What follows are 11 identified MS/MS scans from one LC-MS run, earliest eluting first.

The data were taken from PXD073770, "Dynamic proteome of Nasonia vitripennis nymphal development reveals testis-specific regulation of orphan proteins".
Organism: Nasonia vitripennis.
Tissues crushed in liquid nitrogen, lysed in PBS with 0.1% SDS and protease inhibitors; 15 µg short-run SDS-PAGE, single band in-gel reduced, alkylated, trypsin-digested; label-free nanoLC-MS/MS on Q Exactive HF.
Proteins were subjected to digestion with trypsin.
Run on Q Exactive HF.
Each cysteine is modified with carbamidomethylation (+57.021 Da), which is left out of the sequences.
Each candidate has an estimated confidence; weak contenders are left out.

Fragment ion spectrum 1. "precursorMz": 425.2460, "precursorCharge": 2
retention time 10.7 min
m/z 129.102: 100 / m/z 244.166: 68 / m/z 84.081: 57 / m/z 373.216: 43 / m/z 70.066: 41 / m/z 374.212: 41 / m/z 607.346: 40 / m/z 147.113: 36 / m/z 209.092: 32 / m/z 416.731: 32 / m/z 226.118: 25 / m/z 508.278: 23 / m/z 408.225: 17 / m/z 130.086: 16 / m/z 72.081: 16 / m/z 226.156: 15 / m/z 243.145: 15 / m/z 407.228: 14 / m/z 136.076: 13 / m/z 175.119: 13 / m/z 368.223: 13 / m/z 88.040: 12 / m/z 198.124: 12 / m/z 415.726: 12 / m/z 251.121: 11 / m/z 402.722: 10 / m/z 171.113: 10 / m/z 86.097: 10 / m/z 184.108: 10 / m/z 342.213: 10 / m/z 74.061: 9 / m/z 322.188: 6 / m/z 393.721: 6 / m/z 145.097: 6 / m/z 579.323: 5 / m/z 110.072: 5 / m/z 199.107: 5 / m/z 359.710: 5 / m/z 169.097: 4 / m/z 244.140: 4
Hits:
1) NKVTYPK 0.99
Bonds covered: 6 of 6
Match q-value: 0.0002
Observed mass: 848.477 Da
Labelled peaks: [(129.10, "y1-H2O"), (244.17, "y2"), (84.08, "imm K-NH3"), (70.07, "imm P"), (607.35, "y5"), (147.11, "y1"), (416.73, "p-NH3 2+"), (226.12, "b2-NH3"), (508.28, "y4"), (130.09, "y1-NH3"), (72.08, "imm V"), (226.16, "y2-H2O"), (243.15, "b2"), (407.23, "y3"), (136.08, "imm Y"), (368.22, "y6 2+"), (342.21, "b3"), (74.06, "imm T"), (359.71, "y6-NH3 2+")]

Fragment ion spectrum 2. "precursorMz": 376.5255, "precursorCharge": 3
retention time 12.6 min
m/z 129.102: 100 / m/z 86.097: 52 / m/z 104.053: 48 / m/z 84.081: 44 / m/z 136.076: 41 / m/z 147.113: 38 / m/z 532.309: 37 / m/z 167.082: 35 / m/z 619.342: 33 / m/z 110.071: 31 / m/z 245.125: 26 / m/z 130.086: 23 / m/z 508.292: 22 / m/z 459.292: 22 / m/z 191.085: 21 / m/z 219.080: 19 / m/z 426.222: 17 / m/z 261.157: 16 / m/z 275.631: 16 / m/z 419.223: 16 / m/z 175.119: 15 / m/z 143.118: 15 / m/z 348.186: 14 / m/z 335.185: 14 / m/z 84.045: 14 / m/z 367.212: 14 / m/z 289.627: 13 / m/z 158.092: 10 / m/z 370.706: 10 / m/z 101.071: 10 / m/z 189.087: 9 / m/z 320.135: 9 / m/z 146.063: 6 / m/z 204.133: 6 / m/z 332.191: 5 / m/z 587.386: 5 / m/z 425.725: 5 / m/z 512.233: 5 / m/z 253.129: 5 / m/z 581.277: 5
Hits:
1) QMQAHLASGGK 0.99
Bonds covered: 8 of 10
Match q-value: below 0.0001
Observed mass: 1126.555 Da
Labelled peaks: [(129.10, "y1-H2O"), (86.10, "imm L/I"), (104.05, "imm M"), (84.08, "imm K-NH3"), (147.11, "y1"), (532.31, "y6"), (110.07, "imm H"), (130.09, "y1-NH3"), (426.22, "y9-NH3 2+"), (261.16, "y3"), (419.22, "y5"), (348.19, "y4"), (335.19, "y7 2+"), (84.05, "imm Q-NH3"), (289.63, "b5-H2O 2+"), (370.71, "y8 2+"), (101.07, "a1"), (204.13, "y2"), (425.73, "y9-H2O 2+")]

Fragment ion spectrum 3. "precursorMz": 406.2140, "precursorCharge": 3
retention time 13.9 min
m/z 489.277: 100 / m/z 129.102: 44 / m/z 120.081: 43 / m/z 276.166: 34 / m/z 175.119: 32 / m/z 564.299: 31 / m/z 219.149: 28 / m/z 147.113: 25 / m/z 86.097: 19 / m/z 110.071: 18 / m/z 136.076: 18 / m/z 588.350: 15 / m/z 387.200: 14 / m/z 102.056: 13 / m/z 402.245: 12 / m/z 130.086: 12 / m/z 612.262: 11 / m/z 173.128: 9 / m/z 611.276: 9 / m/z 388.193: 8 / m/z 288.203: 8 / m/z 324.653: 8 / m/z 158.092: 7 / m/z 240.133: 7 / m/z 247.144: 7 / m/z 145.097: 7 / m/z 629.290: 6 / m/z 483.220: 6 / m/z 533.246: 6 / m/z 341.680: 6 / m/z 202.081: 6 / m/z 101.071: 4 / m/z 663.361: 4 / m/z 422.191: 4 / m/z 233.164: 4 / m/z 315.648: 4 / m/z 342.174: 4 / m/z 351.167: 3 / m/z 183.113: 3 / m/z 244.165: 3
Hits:
1) QKENEVSNLR 0.99
Bonds covered: 5 of 9
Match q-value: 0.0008
Observed mass: 1215.620 Da
Labelled peaks: [(489.28, "y4"), (120.08, "b2-H2O 2+"), (175.12, "y1"), (86.10, "imm L/I"), (588.35, "y5"), (102.06, "imm E"), (402.25, "y3"), (612.26, "b5-NH3"), (611.28, "b5-H2O"), (288.20, "y2"), (158.09, "y1-NH3"), (240.13, "b2-NH3"), (629.29, "b5"), (483.22, "b4-NH3"), (202.08, "SN internal"), (101.07, "a1")]

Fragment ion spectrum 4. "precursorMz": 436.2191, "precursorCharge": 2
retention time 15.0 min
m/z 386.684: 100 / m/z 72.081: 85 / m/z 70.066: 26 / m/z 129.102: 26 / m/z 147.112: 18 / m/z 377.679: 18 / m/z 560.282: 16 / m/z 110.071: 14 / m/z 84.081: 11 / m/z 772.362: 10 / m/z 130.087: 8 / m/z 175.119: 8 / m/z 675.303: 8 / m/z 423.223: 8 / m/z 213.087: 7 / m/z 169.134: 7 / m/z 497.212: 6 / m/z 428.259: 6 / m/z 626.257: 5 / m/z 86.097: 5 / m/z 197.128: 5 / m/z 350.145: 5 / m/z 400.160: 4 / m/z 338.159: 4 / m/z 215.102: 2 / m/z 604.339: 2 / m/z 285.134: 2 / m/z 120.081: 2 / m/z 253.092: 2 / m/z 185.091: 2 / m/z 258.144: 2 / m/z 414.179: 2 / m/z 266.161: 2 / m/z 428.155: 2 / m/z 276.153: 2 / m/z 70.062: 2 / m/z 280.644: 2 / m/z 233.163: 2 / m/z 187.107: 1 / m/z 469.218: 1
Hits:
1) VPDHFEK 0.99
Bonds covered: 6 of 6
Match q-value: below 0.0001
Observed mass: 870.424 Da
Labelled peaks: [(386.68, "y6 2+"), (72.08, "imm V"), (70.07, "imm P"), (129.10, "y1-H2O"), (147.11, "y1"), (377.68, "y6-H2O 2+"), (560.28, "y4"), (110.07, "imm H"), (84.08, "imm K-NH3"), (772.36, "y6"), (130.09, "y1-NH3"), (675.30, "y5"), (423.22, "y3"), (213.09, "PD internal"), (169.13, "a2"), (497.21, "PDHF internal"), (626.26, "PDHFE internal"), (197.13, "b2"), (350.15, "PDH internal"), (400.16, "DHF internal"), (338.16, "y5 2+"), (285.13, "HF internal"), (120.08, "imm F"), (253.09, "DH internal"), (185.09, "PD-CO internal"), (258.14, "y2-H2O"), (414.18, "HFE internal"), (276.15, "y2"), (280.64, "y4 2+")]

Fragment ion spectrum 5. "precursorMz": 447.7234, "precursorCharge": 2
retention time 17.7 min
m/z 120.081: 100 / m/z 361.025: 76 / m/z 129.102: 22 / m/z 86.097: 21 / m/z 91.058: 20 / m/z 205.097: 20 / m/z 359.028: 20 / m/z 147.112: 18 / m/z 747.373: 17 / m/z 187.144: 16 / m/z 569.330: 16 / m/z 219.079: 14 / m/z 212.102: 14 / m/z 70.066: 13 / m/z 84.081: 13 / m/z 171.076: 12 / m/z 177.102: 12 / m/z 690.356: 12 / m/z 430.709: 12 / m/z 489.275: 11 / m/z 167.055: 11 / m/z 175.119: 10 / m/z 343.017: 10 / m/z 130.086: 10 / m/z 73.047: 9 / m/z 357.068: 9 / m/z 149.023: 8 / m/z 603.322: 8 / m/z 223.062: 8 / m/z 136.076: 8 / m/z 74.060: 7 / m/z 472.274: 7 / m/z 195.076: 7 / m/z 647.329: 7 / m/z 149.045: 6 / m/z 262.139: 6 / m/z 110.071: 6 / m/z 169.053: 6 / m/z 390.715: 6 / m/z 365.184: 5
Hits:
1) FGSNSNIR 0.99
Bonds covered: 5 of 7
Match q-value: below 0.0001
Observed mass: 893.432 Da
Labelled peaks: [(120.08, "imm F"), (86.10, "imm L/I"), (205.10, "b2"), (747.37, "y7"), (177.10, "a2"), (690.36, "y6"), (489.28, "y4"), (175.12, "y1"), (603.32, "y5"), (365.18, "y7-H2O 2+")]

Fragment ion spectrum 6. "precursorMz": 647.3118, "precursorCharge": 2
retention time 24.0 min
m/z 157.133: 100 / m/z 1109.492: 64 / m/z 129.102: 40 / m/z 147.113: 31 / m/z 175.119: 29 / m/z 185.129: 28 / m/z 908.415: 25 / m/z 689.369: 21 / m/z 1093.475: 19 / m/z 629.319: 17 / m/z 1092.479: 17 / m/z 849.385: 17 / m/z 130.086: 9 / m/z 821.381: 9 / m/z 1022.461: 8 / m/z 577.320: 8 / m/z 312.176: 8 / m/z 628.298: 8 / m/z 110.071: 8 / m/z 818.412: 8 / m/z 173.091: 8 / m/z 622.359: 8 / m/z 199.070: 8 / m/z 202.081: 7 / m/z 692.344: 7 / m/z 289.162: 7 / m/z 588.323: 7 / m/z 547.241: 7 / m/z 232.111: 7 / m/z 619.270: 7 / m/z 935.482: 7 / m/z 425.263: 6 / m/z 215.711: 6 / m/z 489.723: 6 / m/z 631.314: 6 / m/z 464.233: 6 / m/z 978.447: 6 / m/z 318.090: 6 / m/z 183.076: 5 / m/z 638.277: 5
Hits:
1) AISNSEDLESTK 0.99
Bonds covered: 8 of 11
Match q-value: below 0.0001
Observed mass: 1292.609 Da
Labelled peaks: [(157.13, "a2"), (1109.49, "y10"), (129.10, "y1-H2O"), (147.11, "y1"), (185.13, "b2"), (908.42, "y8"), (1092.48, "y10-NH3"), (130.09, "y1-NH3"), (821.38, "y7"), (1022.46, "y9"), (577.32, "y5"), (202.08, "SN internal"), (692.34, "y6"), (464.23, "y4")]
Another precursor seems to contribute: EADCETYLHR, 2+, precursor 647.28. Ions: y1 175.12, y2 312.18, y3 425.26, y4 588.32, y5 689.37, y6 818.41, y7 978.45, y8 1093.48

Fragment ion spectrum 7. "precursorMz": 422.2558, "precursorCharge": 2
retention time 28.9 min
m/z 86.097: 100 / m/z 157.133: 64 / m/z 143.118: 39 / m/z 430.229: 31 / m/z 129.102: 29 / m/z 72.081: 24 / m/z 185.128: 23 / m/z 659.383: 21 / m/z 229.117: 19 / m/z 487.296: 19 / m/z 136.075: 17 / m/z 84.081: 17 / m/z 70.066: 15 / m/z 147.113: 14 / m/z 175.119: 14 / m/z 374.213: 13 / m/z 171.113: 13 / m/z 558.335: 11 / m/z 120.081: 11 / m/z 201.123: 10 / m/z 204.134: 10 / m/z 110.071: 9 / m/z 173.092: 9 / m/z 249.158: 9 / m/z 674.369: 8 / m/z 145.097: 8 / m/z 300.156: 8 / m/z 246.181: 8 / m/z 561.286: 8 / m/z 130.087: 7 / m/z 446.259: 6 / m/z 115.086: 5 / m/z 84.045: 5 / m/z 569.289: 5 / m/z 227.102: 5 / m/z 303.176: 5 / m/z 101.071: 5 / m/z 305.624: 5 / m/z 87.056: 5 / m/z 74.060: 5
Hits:
1) AITALAQR 0.99
Bonds covered: 6 of 7
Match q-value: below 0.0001
Observed mass: 842.497 Da
Labelled peaks: [(86.10, "imm L/I"), (157.13, "a2"), (185.13, "b2"), (659.38, "y6"), (487.30, "y4"), (175.12, "y1"), (374.21, "y3"), (558.34, "y5"), (173.09, "TA internal"), (145.10, "TA-CO internal"), (84.05, "imm Q-NH3"), (303.18, "y2"), (101.07, "imm Q"), (74.06, "imm T")]

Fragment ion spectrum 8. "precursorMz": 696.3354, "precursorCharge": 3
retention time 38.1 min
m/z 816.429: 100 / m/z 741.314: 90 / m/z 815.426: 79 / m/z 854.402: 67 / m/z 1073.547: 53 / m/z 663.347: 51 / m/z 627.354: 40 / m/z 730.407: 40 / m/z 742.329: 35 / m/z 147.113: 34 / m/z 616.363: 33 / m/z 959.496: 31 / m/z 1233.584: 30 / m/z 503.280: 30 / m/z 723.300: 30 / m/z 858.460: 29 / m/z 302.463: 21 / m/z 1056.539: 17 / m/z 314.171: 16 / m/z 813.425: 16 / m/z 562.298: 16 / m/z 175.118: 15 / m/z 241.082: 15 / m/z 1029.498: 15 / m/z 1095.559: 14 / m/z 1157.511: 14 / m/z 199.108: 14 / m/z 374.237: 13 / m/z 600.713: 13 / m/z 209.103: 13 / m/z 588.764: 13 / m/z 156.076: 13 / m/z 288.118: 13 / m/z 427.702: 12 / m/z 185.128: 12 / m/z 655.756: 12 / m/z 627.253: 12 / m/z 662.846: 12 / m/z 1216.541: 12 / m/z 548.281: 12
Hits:
1) HAETTSNLCNTQNLENLK 0.99
Bonds covered: 10 of 17
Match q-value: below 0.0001
Observed mass: 2085.984 Da
Labelled peaks: [(741.31, "b7"), (854.40, "b8"), (1073.55, "y9"), (730.41, "y6"), (147.11, "y1"), (616.36, "y5"), (1233.58, "y10"), (503.28, "y4"), (723.30, "b7-H2O"), (858.46, "y7"), (1056.54, "y9-NH3"), (374.24, "y3"), (209.10, "b2"), (427.70, "b8 2+"), (1216.54, "y10-NH3")]

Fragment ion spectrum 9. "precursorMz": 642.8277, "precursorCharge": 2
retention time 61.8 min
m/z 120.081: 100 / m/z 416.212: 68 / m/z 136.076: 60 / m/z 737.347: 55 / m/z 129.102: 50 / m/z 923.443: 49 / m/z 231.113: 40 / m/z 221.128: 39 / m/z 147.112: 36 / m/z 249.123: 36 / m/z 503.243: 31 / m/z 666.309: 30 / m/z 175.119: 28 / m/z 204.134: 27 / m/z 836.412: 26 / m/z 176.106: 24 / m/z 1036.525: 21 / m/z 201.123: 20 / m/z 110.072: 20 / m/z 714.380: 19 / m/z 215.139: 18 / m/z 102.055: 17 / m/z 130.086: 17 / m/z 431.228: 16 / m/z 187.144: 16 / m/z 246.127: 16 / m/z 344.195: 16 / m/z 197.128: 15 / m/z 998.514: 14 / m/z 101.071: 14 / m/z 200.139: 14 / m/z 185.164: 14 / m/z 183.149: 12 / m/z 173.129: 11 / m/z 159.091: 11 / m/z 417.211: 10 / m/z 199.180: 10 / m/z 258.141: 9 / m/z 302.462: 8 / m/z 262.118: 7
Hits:
1) FTLSVAYSPDGK 0.99
Bonds covered: 9 of 11
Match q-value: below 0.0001
Observed mass: 1283.641 Da
Labelled peaks: [(120.08, "imm F"), (416.21, "y4"), (136.08, "imm Y"), (737.35, "y7"), (129.10, "y1-H2O"), (923.44, "y9"), (231.11, "b2-H2O"), (221.13, "a2"), (147.11, "y1"), (249.12, "b2"), (503.24, "y5"), (666.31, "y6"), (204.13, "y2"), (836.41, "y8"), (1036.53, "y10"), (201.12, "LS internal"), (215.14, "TL internal"), (130.09, "y1-NH3"), (431.23, "b4-H2O"), (187.14, "TL-CO internal"), (344.20, "b3-H2O"), (197.13, "TL-H2O internal"), (173.13, "LS-CO internal")]

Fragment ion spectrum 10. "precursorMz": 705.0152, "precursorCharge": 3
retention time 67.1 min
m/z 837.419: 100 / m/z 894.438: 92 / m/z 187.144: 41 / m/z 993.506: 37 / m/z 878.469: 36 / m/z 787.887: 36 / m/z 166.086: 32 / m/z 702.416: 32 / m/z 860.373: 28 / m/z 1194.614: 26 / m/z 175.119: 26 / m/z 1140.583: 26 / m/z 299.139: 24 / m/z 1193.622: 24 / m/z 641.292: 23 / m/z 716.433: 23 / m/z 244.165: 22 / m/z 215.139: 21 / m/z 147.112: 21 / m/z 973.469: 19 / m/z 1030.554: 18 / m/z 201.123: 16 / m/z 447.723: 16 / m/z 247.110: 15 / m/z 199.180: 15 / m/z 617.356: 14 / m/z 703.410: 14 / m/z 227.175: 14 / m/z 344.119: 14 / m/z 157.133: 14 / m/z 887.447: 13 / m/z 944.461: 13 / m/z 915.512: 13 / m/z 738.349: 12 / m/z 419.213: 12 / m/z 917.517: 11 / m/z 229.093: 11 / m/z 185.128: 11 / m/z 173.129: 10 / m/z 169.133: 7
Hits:
1) VM(ox)AGALEGDIFVGPVAEEHR 0.90
Bonds covered: 8 of 19
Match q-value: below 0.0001
Observed mass: 2112.024 Da
Labelled peaks: [(837.42, "y7"), (894.44, "y8"), (993.51, "y9"), (860.37, "b9"), (175.12, "y1"), (1140.58, "y10"), (641.29, "y5"), (973.47, "b10"), (447.72, "y8 2+"), (247.11, "b2"), (157.13, "AL-CO internal"), (419.21, "y7 2+"), (185.13, "AL internal")]

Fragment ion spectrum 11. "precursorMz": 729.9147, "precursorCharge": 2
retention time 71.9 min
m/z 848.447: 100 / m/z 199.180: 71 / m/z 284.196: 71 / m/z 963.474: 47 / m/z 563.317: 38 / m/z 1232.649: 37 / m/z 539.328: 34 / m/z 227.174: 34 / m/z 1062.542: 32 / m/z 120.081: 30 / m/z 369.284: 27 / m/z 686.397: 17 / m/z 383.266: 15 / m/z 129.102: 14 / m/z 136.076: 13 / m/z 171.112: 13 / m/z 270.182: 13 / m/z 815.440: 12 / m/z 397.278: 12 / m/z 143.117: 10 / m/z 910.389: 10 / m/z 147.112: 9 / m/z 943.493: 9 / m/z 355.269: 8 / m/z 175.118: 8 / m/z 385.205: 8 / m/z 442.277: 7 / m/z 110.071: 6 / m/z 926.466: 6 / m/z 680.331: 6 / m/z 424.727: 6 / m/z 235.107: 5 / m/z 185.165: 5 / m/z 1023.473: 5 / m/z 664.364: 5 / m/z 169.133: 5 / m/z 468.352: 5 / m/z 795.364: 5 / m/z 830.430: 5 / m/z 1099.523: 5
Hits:
1) IIGLVDPSTPTFAK 0.99
Bonds covered: 8 of 13
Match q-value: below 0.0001
Observed mass: 1457.815 Da
Labelled peaks: [(848.45, "y8"), (199.18, "a2"), (284.20, "b3"), (963.47, "y9"), (563.32, "y5"), (1232.65, "y12"), (227.17, "b2"), (1062.54, "y10"), (120.08, "imm F"), (369.28, "a4"), (383.27, "IGLV internal"), (129.10, "y1-H2O"), (171.11, "IG internal"), (270.18, "GLV internal"), (397.28, "b4"), (143.12, "IG-CO internal"), (147.11, "y1"), (385.21, "GLVD internal"), (424.73, "y8 2+"), (664.36, "y6"), (830.43, "y8-H2O")]